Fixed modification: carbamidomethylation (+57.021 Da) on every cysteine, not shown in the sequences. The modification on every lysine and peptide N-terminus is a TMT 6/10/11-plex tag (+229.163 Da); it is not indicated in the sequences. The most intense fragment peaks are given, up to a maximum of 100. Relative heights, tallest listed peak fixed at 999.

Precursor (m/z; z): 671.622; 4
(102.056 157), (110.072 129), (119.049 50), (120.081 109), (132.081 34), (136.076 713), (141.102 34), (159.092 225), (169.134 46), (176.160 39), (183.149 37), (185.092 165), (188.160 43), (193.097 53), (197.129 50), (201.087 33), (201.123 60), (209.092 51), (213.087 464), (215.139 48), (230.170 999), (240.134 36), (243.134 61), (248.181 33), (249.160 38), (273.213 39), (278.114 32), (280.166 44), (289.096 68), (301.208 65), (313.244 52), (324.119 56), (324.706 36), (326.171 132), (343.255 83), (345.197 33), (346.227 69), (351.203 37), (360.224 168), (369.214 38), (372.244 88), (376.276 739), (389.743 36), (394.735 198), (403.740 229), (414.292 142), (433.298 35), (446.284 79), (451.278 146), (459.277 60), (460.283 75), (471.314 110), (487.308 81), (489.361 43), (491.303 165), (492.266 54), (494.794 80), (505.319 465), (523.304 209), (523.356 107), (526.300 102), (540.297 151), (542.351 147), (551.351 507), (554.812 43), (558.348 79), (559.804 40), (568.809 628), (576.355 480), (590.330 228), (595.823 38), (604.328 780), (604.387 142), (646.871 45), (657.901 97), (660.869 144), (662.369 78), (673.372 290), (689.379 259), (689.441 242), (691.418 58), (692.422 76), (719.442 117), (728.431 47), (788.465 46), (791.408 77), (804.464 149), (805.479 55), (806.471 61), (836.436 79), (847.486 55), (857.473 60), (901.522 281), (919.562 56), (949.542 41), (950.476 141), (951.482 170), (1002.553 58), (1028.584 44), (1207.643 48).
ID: LAHPASLCGALGYLEPDLAEK (0.99)
Mods: only the fixed ones
Molecular formula: C115[13C]8H197N27[15N]2O35S
Calculated monoisotopic mass: 2682.4457 Da
Matched intensity: 69%
Bond coverage: 18 of 20
Protein: Transforming acidic coiled-coil-containing protein 2 (Tacc2, Q9JJG0)
Identified fragments: 230.170 [tag ion], 604.328 [b10++], 376.276 [y1], 136.076 [immonium Y], 568.809 [b9++], 551.351 [b3], 576.355 [y3], 505.319 [y2], 213.087 [int PD], 901.522 [y6], 689.379 [b12++], 689.441 [y4], 403.740 [b6++], 394.735 [b6-H2O++], 360.224 [b5++], 185.092 [int PD-CO], 102.056 [immonium E], 540.297 [b8++], 804.464 [y5], 451.278 [b7-H2O++], 660.869 [b11++], 414.292 [b2], 326.171 [int PDL], 110.072 [immonium H], 719.442 [b5], 523.356 [a3], 343.255 [b1], 487.308 [y2-H2O], 558.348 [y3-H2O], 460.283 [b7++], 289.096 [int CGA], 243.134 [int LE], 806.471 [b6], 201.123 [int SL], 919.562 [b7], 215.139 [int LE-CO], 1207.643 [b10], 788.465 [b6-H2O], 280.166 [y3-NH3++], 559.804 [b9-H2O++], 369.214 [int PASL], 324.706 [b4++], 201.087 [int AE]

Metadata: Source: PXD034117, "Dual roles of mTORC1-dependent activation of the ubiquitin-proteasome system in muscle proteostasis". The sample is from Mus musculus. The sample: material: skeletal muscle. Proteolysis: trypsin. Instrument for these spectra: Q Exactive HF.